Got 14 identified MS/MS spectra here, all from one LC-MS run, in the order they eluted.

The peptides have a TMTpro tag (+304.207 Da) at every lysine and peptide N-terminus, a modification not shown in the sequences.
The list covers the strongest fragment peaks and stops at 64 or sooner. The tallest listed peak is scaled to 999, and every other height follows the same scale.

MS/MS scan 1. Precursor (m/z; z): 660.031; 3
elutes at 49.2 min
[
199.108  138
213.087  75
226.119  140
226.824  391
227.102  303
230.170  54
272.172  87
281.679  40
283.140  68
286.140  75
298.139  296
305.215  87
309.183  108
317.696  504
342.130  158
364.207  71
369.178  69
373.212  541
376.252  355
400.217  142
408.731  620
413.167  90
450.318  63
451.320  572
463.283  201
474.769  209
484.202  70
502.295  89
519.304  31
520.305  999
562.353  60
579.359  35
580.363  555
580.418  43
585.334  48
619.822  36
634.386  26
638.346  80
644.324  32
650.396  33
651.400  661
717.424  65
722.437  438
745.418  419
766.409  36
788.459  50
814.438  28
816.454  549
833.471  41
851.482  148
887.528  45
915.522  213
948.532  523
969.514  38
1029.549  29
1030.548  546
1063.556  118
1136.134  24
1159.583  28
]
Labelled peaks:
199.11: internal PE-CO
213.09: internal DP
226.12: internal PQ
227.10: internal PE
281.68: y2-H2O++
283.14: internal GPQ
286.14: internal AVD
298.14: internal PEA
305.22: intact tag
342.13: internal DPE
369.18: internal PEAA
376.25: b1
413.17: internal DPEA
451.32: y1
463.28: b2
474.77: y6++
502.30: b3-H2O
520.31: b3
562.35: y2-H2O
580.36: y2
651.40: y3
717.42: a5
722.44: y4
745.42: b5
788.46: a6
816.45: b6
833.47: y5-H2O
851.48: y5
887.53: a7
915.52: b7
948.53: y6
1030.55: b8
1063.56: y7
Peptide matches:
- ASGPQAVDPEAAEK - 0.99
Calculated mass: 1977.0664 Da
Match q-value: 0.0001
Taxon: Bdellovibrio bacteriovorus
Neutral mass: 1977.071 Da
Residues whose order the peaks leave open: P4-Q5

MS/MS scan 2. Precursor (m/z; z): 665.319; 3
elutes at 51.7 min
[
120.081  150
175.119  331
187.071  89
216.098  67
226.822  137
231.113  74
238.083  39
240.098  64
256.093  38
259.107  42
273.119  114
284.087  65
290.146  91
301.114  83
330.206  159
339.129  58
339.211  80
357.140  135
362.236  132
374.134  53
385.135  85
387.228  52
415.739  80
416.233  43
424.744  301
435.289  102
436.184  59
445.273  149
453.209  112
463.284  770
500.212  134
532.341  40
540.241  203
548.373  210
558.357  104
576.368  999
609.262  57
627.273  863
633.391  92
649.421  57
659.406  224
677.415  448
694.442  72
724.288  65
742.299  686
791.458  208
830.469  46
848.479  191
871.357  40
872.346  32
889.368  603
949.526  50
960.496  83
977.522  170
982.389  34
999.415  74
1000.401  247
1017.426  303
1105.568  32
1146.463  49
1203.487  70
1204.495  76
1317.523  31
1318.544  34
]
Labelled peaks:
120.08: immonium F
175.12: y1
187.07: internal GE
216.10: internal TN
273.12: y2-NH3
290.15: y2
301.11: internal NGE
362.24: b1
435.29: a2
436.18: y3-NH3
445.27: b2-H2O
453.21: y3
463.28: b2
500.21: y8-H2O++
540.24: y4
548.37: a3
558.36: b3-H2O
576.37: b3
609.26: y5-H2O
627.27: y5
649.42: a4
659.41: b4-H2O
677.42: b4
724.29: y6-H2O
742.30: y6
791.46: b5
830.47: b6-H2O
848.48: b6
871.36: y7-H2O
872.35: y7-NH3
889.37: y7
949.53: a7
960.50: b7-NH3
977.52: b7
999.42: y8-H2O
1000.40: y8-NH3
1017.43: y8
1146.46: y9
1203.49: y10
1204.50: y10 M+1
1317.52: y11
Peptide matches:
- GTLTNGEQFDSSYDR - 0.99
Calculated mass: 1992.9350 Da
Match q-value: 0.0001
Taxon: Bdellovibrio bacteriovorus
Neutral mass: 1992.935 Da
Residues whose order the peaks leave open: none

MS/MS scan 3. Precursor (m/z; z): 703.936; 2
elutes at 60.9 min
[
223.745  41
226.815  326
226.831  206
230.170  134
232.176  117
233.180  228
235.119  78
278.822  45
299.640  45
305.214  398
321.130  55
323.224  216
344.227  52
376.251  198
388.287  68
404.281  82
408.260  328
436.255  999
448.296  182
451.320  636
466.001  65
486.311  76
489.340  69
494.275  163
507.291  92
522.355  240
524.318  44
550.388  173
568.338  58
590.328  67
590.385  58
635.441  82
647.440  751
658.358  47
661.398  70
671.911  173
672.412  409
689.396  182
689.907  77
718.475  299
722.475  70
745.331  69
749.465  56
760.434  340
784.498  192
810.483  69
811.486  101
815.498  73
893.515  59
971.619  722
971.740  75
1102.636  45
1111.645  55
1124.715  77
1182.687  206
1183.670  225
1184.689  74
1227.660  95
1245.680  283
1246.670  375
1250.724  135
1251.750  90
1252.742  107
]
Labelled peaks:
305.21: intact tag
408.26: a1
436.26: b1
451.32: y1
486.31: y7++
550.39: y2
590.33: b3
647.44: y3
661.40: a4
689.40: b4
718.48: y4
760.43: b5
971.62: y7
Peptide matches:
- MPGVAPVK - 0.99
Calculated mass: 1405.8612 Da
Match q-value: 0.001
Taxon: Bdellovibrio bacteriovorus
Neutral mass: 1405.857 Da
Residues whose order the peaks leave open: P2-G3

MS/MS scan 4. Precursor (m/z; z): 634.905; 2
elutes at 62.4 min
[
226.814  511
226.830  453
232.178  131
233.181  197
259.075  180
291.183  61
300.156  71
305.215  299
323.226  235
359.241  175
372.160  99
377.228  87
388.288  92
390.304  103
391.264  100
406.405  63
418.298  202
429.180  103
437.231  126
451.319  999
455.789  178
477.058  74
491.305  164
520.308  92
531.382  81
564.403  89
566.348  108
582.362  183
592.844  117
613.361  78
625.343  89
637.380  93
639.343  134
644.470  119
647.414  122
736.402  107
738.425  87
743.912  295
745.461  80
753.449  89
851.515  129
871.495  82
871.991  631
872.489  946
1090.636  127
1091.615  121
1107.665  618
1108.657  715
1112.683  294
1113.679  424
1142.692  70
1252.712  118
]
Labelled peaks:
305.22: intact tag
359.24: y3
390.30: a1
391.26: b4++
418.30: b1
455.79: b5++
491.31: b6++
531.38: b2
625.34: y5
644.47: b3
738.43: y6
851.52: y7
Peptide matches:
- ILLHEALR - 0.85
- LILHEAIR - 0.05
I/L variants: identical fragment masses.
Calculated mass: 1267.7937 Da
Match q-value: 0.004
Taxon: Bdellovibrio bacteriovorus
Neutral mass: 1267.795 Da
Residues whose order the peaks leave open: L7-R8

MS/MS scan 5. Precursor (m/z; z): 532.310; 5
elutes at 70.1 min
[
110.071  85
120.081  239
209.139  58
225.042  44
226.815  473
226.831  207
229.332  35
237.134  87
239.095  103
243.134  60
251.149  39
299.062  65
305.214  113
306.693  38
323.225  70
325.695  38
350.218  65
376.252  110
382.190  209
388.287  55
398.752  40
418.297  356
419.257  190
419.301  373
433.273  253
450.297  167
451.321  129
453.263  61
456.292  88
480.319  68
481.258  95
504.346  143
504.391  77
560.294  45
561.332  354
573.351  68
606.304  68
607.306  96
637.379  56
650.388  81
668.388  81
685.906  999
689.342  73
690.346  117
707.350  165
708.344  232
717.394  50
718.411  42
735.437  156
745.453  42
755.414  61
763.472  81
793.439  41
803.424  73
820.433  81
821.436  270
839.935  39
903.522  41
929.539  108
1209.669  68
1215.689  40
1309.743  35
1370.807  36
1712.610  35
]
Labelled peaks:
110.07: immonium H
120.08: immonium F
305.21: intact tag
350.22: internal LHV
376.25: b1
382.19: internal MLH
433.27: b2
456.29: y4
480.32: y6++
481.26: internal VMLH
561.33: b3
573.35: y8++
637.38: y9++
685.91: y10++
735.44: y11++
1370.81: y10
Peptide matches:
- AGQFVMLHVPQGEAKPALR - 0.99
Calculated mass: 2656.5132 Da
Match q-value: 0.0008
Taxon: Bdellovibrio bacteriovorus
Neutral mass: 2656.514 Da
Residues whose order the peaks leave open: F4-H8, G12-E13, A14-K15, P16-R19

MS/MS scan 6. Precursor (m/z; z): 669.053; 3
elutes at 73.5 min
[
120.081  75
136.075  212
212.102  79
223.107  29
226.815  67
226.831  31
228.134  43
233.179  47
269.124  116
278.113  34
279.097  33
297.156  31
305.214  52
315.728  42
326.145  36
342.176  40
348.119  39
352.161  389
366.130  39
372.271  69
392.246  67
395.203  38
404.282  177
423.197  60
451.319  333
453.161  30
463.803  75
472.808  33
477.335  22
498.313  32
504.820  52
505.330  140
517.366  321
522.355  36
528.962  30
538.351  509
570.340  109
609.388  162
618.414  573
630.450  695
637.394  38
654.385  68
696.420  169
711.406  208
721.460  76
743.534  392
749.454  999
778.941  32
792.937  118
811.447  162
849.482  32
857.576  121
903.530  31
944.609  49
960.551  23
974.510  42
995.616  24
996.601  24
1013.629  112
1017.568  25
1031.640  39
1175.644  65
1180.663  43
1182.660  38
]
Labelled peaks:
136.08: immonium Y
228.13: internal LN
279.10: internal YD
305.21: intact tag
348.12: internal SYD-H2O
366.13: internal SYD
404.28: b1
451.32: y1
453.16: internal SSYD
517.37: b2
538.35: y2
609.39: y3
630.45: b3
696.42: y4
743.53: b4
811.45: y5
857.58: b5
944.61: b6
974.51: y6
1013.63: b7-H2O
1031.64: b7
Peptide matches:
- VILLNSSYDSASK - 0.99
Calculated mass: 2004.1389 Da
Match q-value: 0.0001
Taxon: Bdellovibrio bacteriovorus
Neutral mass: 2004.137 Da
Residues whose order the peaks leave open: none

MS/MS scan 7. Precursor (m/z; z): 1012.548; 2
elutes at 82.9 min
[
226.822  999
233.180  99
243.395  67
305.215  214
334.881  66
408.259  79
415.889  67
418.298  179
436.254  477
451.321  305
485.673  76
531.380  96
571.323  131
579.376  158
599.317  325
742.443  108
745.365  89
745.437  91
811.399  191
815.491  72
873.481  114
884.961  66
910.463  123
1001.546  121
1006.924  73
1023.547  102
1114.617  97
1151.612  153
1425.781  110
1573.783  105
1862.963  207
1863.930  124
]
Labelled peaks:
305.22: intact tag
408.26: a1
436.25: b1
451.32: y1
571.32: a2
579.38: y2
599.32: b2
742.44: y3
811.40: b4
873.48: y4
910.46: b5
1001.55: y5
1023.55: b6
1114.62: y6
1151.61: b7
1425.78: y9
1573.78: b10
Peptide matches:
- MYPDVLQMYQK - 0.99
Calculated mass: 2023.0768 Da
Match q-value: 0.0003
Taxon: Bdellovibrio bacteriovorus
Neutral mass: 2023.081 Da
Residues whose order the peaks leave open: P3-D4

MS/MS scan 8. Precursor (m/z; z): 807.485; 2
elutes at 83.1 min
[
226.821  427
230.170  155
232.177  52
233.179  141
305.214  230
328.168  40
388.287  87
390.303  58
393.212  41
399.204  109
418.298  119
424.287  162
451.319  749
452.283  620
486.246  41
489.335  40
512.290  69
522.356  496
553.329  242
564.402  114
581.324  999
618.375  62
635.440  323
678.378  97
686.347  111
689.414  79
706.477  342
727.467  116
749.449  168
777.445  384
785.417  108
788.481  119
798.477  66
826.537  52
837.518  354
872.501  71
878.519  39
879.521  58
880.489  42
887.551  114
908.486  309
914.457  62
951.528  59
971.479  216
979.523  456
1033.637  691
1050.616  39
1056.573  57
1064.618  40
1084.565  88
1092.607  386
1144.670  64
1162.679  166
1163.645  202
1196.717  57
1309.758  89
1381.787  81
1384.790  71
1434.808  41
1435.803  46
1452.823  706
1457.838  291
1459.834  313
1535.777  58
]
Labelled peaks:
305.21: intact tag
328.17: internal PVM
399.20: internal PVMA
424.29: a1
451.32: y1
452.28: b1
512.29: internal PVMAL
522.36: y2
553.33: a2
581.32: b2
635.44: y3
678.38: b3
706.48: y4
749.45: a4
777.45: b4
798.48: prec-H2O++
837.52: y5
880.49: a5
908.49: b5
951.53: a6
979.52: b6
1033.64: y7
1064.62: a7
1092.61: b7
1144.67: y8-H2O
1162.68: y8
1163.65: b8
Peptide matches:
- FEPVMALAK - 0.99
Calculated mass: 1612.9508 Da
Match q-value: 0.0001
Taxon: Bdellovibrio bacteriovorus
Neutral mass: 1612.955 Da
Residues whose order the peaks leave open: none
Likely co-fragmented peptide: IAEAVVYLK [z=2] - b2 489.34, y2 564.40, b3 618.38, b4 689.41, y3 727.47, b5 788.48, y4 826.54, b6 887.55, b7 1050.62, y8 1196.72

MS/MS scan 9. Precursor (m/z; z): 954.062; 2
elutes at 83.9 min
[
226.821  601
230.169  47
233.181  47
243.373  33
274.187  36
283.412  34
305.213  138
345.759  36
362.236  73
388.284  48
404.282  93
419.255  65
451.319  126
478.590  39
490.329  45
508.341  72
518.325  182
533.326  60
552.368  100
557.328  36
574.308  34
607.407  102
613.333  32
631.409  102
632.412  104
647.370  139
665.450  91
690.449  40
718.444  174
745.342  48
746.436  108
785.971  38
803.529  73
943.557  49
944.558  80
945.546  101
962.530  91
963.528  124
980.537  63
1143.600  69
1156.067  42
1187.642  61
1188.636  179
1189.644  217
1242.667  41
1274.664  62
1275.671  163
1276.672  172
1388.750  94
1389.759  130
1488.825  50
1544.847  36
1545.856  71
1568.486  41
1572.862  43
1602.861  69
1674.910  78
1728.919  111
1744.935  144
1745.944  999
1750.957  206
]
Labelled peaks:
305.21: intact tag
404.28: b1
451.32: y1
533.33: b2
552.37: y2
647.37: b3
665.45: y3
746.44: b4
945.55: prec-NH3++
962.53: b6-H2O
980.54: b6
1143.60: b7
1242.67: b8
Peptide matches:
- VENVSFYVLTK - 0.99
Calculated mass: 1906.1061 Da
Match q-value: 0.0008
Taxon: Bdellovibrio bacteriovorus
Neutral mass: 1906.109 Da
Residues whose order the peaks leave open: S5-F6
Likely co-fragmented peptide: GGVISPQPAFMQLVR [z=2] - y2 274.19, b2 419.26, b3 518.33, b4 631.41, b5 718.44, b7 943.56, b11 1389.76

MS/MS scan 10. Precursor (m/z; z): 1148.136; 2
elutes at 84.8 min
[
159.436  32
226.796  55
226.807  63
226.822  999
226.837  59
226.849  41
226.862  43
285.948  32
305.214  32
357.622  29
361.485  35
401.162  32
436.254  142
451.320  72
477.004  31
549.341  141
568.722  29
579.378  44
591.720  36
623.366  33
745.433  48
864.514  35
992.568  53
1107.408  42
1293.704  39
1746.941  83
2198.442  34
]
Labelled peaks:
305.21: intact tag
436.25: b1
451.32: y1
549.34: b2
579.38: y2
864.51: y5
992.57: y7
1293.70: y10
1746.94: y14
Peptide matches:
- MIPLGWAETGAGVEQK - 0.90
Calculated mass: 2294.2590 Da
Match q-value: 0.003
Taxon: Bdellovibrio bacteriovorus
Neutral mass: 2294.257 Da
Residues whose order the peaks leave open: P3-W6, A7-T9, G10-A11, G12-E14

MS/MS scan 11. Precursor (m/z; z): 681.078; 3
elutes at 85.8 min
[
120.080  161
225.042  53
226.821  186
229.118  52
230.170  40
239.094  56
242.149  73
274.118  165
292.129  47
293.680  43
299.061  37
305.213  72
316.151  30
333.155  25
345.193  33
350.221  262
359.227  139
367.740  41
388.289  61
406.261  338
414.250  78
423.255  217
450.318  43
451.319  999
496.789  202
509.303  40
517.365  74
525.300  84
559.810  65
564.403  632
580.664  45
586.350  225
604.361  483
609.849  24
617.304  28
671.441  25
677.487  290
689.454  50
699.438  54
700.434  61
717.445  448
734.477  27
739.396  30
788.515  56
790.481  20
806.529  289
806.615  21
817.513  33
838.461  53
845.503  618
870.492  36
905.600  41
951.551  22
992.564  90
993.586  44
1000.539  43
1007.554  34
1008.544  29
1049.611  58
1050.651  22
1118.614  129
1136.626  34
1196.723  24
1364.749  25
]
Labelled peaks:
120.08: immonium F
229.12: internal VE
242.15: internal LQ
274.12: internal FGS-H2O
292.13: internal FGS
305.21: intact tag
316.15: internal SVE
333.16: internal QFG
406.26: b1
451.32: y1
564.40: y2
586.35: b3-H2O
604.36: b3
677.49: y3
689.45: a4
699.44: b4-H2O
717.45: b4
788.52: y4-H2O
806.53: y4
817.51: a5
845.50: b5
905.60: y5
992.56: b6
1118.61: b8-H2O
1136.63: b8
1196.72: y8
Peptide matches:
- TPTLQFGSVELLK - 0.99
Calculated mass: 2040.2116 Da
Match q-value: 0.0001
Taxon: Bdellovibrio bacteriovorus
Neutral mass: 2040.212 Da
Residues whose order the peaks leave open: P2-T3, G7-S8

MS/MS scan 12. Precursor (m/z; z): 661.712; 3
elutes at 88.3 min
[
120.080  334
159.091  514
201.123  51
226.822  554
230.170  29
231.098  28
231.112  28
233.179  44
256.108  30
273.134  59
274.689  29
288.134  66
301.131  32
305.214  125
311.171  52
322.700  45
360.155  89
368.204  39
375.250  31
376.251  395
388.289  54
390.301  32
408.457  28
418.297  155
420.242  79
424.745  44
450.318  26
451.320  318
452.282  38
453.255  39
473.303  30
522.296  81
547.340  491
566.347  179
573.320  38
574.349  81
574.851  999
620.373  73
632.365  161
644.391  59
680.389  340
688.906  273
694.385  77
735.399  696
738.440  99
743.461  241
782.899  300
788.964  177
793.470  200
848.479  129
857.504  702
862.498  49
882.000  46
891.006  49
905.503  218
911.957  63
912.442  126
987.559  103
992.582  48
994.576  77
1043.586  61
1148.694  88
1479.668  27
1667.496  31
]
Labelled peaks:
120.08: immonium F
159.09: immonium W
305.21: intact tag
311.17: internal PVN
390.30: a1
418.30: b1
451.32: y1
547.34: b2
566.35: y2
644.39: b3
680.39: y3
743.46: b4
793.47: y4
857.50: b5
1043.59: b6
Peptide matches:
- IEPVNWFLNDK - 0.99
Calculated mass: 1982.1122 Da
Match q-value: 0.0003
Taxon: Bdellovibrio bacteriovorus
Neutral mass: 1982.114 Da
Residues whose order the peaks leave open: none

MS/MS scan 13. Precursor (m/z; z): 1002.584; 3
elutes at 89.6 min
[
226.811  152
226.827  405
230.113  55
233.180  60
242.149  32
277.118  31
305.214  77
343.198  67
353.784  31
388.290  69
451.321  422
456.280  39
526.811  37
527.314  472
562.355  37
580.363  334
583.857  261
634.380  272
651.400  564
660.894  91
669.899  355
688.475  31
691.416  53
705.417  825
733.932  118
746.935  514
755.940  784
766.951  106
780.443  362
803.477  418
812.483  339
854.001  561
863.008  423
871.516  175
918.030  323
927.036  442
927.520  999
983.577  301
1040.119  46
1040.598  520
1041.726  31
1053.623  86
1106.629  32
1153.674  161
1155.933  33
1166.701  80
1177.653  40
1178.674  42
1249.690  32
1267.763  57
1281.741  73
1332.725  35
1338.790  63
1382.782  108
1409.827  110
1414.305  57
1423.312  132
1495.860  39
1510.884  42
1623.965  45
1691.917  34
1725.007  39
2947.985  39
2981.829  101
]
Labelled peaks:
230.11: internal TQ
242.15: internal QI
277.12: internal FE
305.21: intact tag
343.20: internal LTQ
451.32: y1
456.28: internal LTQI
527.31: b4++
562.36: y2-H2O
580.36: y2
583.86: b5++
634.38: b6++
651.40: y3
660.89: b7-H2O++
669.90: b7++
705.42: b8++
746.94: b9-H2O++
755.94: b9++
780.44: y4
803.48: b10-H2O++
812.48: b10++
854.00: b11-H2O++
863.01: b11++
918.03: b12-H2O++
927.04: b12++
927.52: y5
983.58: b13++
1040.12: b14++
1040.60: y6
1053.62: b4
1153.67: y7
1166.70: b5
1267.76: b6
1281.74: y8
1338.79: b7
1382.78: y9
1409.83: b8
1495.86: y10
1510.88: b9
1623.97: b10
1725.01: b11
Peptide matches:
- SKNDITAATLTQIIFEAEK - 0.99
Calculated mass: 3004.7266 Da
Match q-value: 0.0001
Taxon: Bdellovibrio bacteriovorus
Neutral mass: 3004.730 Da
Residues whose order the peaks leave open: S1-D4

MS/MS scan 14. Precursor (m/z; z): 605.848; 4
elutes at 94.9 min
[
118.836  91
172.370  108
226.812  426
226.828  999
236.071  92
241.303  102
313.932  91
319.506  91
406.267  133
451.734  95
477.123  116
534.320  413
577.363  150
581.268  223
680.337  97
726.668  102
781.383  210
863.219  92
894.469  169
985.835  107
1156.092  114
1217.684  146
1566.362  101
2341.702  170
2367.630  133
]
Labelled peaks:
534.32: b2
577.36: a3
581.27: y4
680.34: y5
781.38: y6
894.47: y7
1217.68: y10
Peptide matches:
- TQALGDSIIPIIITVYQDR - 0.90
Calculated mass: 2419.3647 Da
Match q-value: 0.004
Taxon: Bdellovibrio bacteriovorus
Neutral mass: 2419.363 Da
Residues whose order the peaks leave open: T1-Q2, A3-I9, P10-I12, Y16-R19

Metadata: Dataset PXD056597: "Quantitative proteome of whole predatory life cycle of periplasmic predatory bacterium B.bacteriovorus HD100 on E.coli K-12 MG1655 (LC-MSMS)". Organism: Bdellovibrio bacteriovorus HD100. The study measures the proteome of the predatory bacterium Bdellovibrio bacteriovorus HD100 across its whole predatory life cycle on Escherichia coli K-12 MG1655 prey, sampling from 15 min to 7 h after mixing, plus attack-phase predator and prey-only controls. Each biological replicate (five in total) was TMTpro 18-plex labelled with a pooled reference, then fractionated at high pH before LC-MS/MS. Experimental condition: strain: HD100 and K-12 MG1655; material: cell pellet; genotype: wild type; medium: Ca/HEPES buffer. The digesting enzyme was trypsin. Which instrument? Orbitrap Fusion Lumos.